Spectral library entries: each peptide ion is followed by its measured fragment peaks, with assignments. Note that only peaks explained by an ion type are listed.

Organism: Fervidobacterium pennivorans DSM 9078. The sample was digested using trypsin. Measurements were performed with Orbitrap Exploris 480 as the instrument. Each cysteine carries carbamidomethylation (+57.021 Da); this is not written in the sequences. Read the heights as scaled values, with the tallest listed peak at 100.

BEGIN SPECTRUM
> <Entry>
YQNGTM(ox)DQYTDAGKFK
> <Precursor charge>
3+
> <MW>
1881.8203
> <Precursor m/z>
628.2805
mz,I %,Ion
120.080,6,imm F
129.102,80,y1-H2O
136.075,100,imm Y
147.112,9,y1
275.101,8,b2-NH3
292.128,14,b2
294.179,7,y2
550.337,12,y5
665.361,11,y6
766.407,18,y7
929.468,15,y8
1040.499,5,y9-NH3
1172.549,6,y10
END SPECTRUM
Confidence: 0.99